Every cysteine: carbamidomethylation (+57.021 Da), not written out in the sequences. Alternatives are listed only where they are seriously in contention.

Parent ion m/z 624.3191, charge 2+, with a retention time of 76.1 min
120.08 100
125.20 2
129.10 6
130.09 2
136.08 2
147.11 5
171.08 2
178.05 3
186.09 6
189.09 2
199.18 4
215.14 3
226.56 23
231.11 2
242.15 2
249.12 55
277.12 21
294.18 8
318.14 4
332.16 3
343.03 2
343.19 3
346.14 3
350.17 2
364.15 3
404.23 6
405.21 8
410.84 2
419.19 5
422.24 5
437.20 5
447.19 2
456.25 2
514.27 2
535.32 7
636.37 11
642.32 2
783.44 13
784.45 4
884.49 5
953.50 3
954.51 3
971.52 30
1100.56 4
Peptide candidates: {"FESTFTLQFK": "99%"}
Precursor mass error: +0.2 ppm; Explained intensity: 81%; Backbone bonds with an ion: 9 of 9; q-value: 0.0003
Annotated peaks:
| m/z | ion |
|---|---|
| 120.08 | imm(F) |
| 249.12 | a2 |
| 971.52 | y8 |
| 277.12 | b2 |
| 783.44 | y6 |
| 636.37 | y5 |
| 294.18 | y2 |
| 405.21 | y3-NH3 |
| 535.32 | y4 |
| 404.23 | y3-H2O |
| 129.10 | y1-H2O |
| 147.11 | y1 |
| 437.20 | int(STFT) |
| 422.24 | y3 |
| 884.49 | y7 |
| 1100.56 | y9 |
| 215.14 | int(TL) |
| 364.15 | b3 |
| 953.50 | y8-H2O |
| 332.16 | int(TFT-H2O) |
| 346.14 | b3-H2O |
| 171.08 | int(ST-H2O) |
| 350.17 | int(TFT) |
| 447.19 | b4-H2O |
| 242.15 | int(LQ) |
| 189.09 | int(ST) |
| 130.09 | y1-NH3 |

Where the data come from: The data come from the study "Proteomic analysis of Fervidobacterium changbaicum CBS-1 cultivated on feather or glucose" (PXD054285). organism=Fervidobacterium changbaicum. Experimental condition: strain: CBS-1; genome: CP026721. Protease: trypsin. Measurements were performed with Orbitrap Exploris 480 as the instrument.